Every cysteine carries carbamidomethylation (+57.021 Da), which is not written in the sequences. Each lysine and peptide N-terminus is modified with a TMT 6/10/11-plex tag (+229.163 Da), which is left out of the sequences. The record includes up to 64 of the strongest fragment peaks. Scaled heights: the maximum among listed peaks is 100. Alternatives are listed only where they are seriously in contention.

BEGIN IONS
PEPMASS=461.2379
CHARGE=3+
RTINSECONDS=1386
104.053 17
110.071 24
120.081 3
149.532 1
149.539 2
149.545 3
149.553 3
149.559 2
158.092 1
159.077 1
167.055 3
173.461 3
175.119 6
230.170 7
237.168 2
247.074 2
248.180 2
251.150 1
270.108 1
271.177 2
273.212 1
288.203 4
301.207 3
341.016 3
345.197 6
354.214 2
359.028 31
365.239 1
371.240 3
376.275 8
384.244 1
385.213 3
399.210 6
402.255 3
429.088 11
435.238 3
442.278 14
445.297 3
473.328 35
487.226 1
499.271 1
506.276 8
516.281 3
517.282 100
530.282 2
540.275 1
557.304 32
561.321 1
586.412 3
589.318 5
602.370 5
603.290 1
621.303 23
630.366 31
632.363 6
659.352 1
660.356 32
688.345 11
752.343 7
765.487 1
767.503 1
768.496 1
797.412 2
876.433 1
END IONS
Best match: ATDIMDAM[+15.9949]LR [0.99]
PTMs: oxidation on M8; Molecular formula: C54[13C]4H101N14[15N]O19S2; Taxon: Homo sapiens
Matched peaks:
ion	m/z
immonium M	104.05
y1-NH3	158.09
y1	175.12
cleaved tag	230.17
MD internal	247.07
y2-NH3	271.18
a1	273.21
y2	288.20
b1	301.21
y3-CH4SO	371.24
b2-H2O	384.24
b2	402.26
y3	435.24
y4-CH4SO	442.28
b3-H2O	499.27
y4	506.28
b3	517.28
y5-CH4SO	557.30
a4	602.37
y5-H2O	603.29
y5	621.30
b4	630.37
y6-CH4SO	688.35
y6	752.34
b6	876.43
Likely interfering peptide: DPFAHLPK/3 at m/z 461.61, with y1 376.28, y2 473.33, y3 586.41, b3 589.32, b4 660.36, b5 797.41

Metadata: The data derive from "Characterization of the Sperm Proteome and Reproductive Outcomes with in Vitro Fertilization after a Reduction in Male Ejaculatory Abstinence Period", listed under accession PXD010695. Sample from Homo sapiens. Experimental condition: material: sperm from semen; clinical group: normal. The proteins were cleaved with trypsin. Instrument = Orbitrap Fusion; fragmentation = HCD.